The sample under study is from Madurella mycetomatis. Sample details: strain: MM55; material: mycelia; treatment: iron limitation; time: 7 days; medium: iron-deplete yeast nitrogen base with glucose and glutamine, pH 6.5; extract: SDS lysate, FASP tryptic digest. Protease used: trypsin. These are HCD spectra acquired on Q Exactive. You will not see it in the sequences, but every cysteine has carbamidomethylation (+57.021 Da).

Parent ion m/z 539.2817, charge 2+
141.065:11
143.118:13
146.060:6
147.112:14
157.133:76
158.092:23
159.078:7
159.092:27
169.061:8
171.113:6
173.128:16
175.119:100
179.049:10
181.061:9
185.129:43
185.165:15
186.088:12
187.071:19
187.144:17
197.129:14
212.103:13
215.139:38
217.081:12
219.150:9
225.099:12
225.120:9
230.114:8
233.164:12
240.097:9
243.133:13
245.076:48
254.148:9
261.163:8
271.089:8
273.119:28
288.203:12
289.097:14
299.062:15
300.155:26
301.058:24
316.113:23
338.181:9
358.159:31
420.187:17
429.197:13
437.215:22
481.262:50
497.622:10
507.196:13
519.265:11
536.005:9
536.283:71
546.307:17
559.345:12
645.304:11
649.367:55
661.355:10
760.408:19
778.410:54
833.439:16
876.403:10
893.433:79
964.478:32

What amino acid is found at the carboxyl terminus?
R (arginine).

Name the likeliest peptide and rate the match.
LADEIVFDR
Estimated confidence: high

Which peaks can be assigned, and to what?
| m/z | ion |
|---|---|
| 175.119 | y1 |
| 893.433 | y7 |
| 157.133 | a2 |
| 536.283 | y4 |
| 649.367 | y5 |
| 778.410 | y6 |
| 245.076 | int(DE) |
| 185.129 | b2 |
| 215.139 | int(EI-CO) |
| 964.478 | y8 |
| 358.159 | int(DEI) |
| 273.119 | y2-NH3 |
| 300.155 | b3 |
| 316.113 | int(ADE) |
| 158.092 | y1-NH3 |
| 437.215 | y3 |
| 187.071 | int(AD) |
| 760.408 | y6-H2O |
| 420.187 | y3-NH3 |
| 429.197 | b4 |
| 243.133 | int(EI) |
| 217.081 | int(DE-CO) |
| 876.403 | y7-NH3 |
| 159.078 | int(AD-CO) |

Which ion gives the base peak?
The ion observed at m/z 175.119 is y1. It represents the last residue (R), charge 1+.

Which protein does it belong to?
DNA damage-binding protein 1 (MMYC01_210506, A0A175VNG2), residues 797 to 805.

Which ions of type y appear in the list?
y1, y3, y4, y5, y6, y7 and y8.